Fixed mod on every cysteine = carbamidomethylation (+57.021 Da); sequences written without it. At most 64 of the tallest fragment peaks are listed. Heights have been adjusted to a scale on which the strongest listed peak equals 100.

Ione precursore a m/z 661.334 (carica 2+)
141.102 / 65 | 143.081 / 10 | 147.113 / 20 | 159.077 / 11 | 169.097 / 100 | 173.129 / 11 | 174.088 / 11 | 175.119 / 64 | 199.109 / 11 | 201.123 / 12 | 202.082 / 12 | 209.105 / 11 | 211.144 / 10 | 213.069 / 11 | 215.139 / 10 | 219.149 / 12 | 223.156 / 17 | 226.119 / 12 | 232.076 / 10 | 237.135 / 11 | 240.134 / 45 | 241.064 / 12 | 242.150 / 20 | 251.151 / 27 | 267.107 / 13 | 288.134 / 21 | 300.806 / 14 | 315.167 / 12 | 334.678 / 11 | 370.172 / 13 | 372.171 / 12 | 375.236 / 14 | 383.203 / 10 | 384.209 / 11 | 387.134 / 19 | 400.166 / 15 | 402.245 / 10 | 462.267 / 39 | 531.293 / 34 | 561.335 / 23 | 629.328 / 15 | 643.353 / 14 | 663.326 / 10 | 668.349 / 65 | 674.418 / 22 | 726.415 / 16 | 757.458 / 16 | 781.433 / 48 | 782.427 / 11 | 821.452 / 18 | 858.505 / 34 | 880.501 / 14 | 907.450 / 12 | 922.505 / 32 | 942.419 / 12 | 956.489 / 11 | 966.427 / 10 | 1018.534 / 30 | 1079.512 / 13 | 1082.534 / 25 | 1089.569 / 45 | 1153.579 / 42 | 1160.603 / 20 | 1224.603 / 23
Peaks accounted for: 175.119: y1 +R, 375.236: y3 +SL, 462.267: y4 +S, 561.335: y5 +V, 674.418: y6 +L, 821.452: y7 +M(ox), 922.505: y8 +T, 1082.534: y9 +C, 1153.579: y10 +A, 1224.603: y11 +A, 169.097: b2 +PA, 240.134: b3 +A, 400.166: b4 +C, 757.458: y7-CH4SO, 858.505: y8-CH4SO, 1018.534: y9-CH4SO, 1089.569: y10-CH4SO, 1160.603: y11-CH4SO, 141.102: a2, 372.171: a4
Peptide call: PAACTM(ox)LVSSLR, confident, 99%
Theoretical neutral mass: 1320.6530 Da; Share of listed intensity explained: 50%; Cleavages seen: 10 of 11; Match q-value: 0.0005; From protein: Pyruvate carboxylase, mitochondrial (Pc, P52873); Protein positions: 749-760; Neutral mass: 1320.653 Da

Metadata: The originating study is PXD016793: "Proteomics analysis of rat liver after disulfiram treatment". The sample was obtained from Rattus norvegicus. Experimental condition: strain: Sprague-Dawley; material: liver; treatment: disulfiram; dose: 100 mg/kg body weight; medium: standard diet; time: 12 weeks. The peptides result from digestion with trypsin. Instrument: Q Exactive (fragmentation by HCD).